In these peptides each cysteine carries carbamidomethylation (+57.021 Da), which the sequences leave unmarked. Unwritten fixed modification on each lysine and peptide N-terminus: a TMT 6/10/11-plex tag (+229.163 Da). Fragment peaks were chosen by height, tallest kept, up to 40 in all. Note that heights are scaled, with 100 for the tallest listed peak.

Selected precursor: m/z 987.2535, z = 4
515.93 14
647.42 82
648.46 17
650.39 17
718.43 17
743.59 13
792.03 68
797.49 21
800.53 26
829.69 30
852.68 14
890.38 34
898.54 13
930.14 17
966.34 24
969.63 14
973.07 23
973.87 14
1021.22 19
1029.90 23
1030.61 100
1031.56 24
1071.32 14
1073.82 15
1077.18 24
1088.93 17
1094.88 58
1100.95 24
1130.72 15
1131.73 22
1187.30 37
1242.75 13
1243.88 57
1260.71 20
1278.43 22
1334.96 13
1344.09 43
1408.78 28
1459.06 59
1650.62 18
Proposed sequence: EQFM(ox)ENHNPINSATSISNIISIETPNTAPSSK
Posterior probability: 90%
Chemical formula: C163[13C]8H275N43[15N]2O59S | Monoisotopic mass: 3944.9832 Da | Precursor mass error: +0.4 ppm | Cleavages seen: 13 of 31 | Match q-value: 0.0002 | Source protein: RWD domain-containing protein 4 (RWDD4, Q6NW29) | Protein's organism: Homo sapiens | Precursor neutral mass: 3944.985 Da | Order taken from the database: E1-I10, S12-A13, S15-I16, N18-I19, S21-I22, P25-T27, P29-K32
Peak assignments: y8 (1030.61) | y4 (647.42) | b24(2+) (1459.06) | y19(2+) (1094.88) | b20(2+) (1243.88) | b22(2+) (1344.09) | b19(2+) (1187.30) | b11(2+) (800.53) | y8 13C (1031.56) | b16(2+) (1029.90) | y9 (1131.73) | y10 (1260.71) | b16-18(2+) (1021.22) | b28(2+) (1650.62) | y5 (718.43) | y4 13C (648.46) | b14(2+) (930.14) | b17(2+) (1073.82) | b18(2+) or y20(2+) (1130.72) | y8(2+) (515.93) | b10(2+) (743.59) | y10-18 (1242.75)

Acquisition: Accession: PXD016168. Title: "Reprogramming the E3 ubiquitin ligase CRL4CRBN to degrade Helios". This one is from Homo sapiens. Experimental condition: run type: fraction series; strain: Jurkat; material: cells; health: T-cell acute lymphoblastic leukemia cell line; time: 4 hours; tmt channels: vehicle (DMSO) x3, ALV1 1 µM, ALV2 1 µM; fraction: 24. Protein digestion was performed with trypsin. Peptides were fragmented with CID and the spectra were recorded on Orbitrap Fusion Lumos. The fragment scans are low resolution (about ±0.5 m/z).